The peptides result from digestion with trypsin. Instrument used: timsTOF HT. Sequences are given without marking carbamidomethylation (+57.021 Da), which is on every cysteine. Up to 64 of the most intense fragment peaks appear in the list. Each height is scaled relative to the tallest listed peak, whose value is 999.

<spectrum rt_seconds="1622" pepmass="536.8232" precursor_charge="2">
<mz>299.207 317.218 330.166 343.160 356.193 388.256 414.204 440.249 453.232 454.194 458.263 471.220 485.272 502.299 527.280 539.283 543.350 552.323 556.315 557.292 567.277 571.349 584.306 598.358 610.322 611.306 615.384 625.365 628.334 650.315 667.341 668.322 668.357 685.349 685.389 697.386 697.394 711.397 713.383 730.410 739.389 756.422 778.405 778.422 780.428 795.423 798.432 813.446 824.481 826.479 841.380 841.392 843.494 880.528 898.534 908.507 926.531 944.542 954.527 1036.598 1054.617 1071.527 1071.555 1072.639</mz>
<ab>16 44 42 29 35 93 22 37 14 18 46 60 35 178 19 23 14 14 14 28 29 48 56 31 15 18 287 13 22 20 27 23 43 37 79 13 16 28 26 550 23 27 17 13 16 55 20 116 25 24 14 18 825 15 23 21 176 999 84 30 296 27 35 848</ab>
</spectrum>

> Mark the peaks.
y3 at 317.218, y4 at 388.256, y5 at 502.299, y6 at 615.384, y7 at 730.410, y8 at 843.494, y9 at 944.542, b4 at 458.263, b5 at 571.349, b6 at 685.389, b7 at 756.422, b8 at 813.446, b9 at 926.531, y3-18 at 299.207, y5-17 at 485.272, y6-17 at 598.358, y7-17 at 713.383, b4-18 at 440.249, b6-17 at 668.357, a5 at 543.350, a9 at 898.534, prec at 1072.639, internal-TID at 330.166, internal-DIN at 343.160, internal-INAG at 356.193

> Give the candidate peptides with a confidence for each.
1. KTIDINAGLK, 99%

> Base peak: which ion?
What appears at m/z 944.542 is y9, namely the last 9 residues (TIDINAGLK), charge 1+.

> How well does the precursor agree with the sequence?
From the calculated m/z, 536.8217, an error of +2.8 ppm follows.

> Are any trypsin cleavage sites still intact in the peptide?
Yes, 1: after K1.

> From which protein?
Uncharacterized protein (D1631_12845, A0A3M7TKM3), residues 197 to 206 (other genes whose proteins hold it: 1).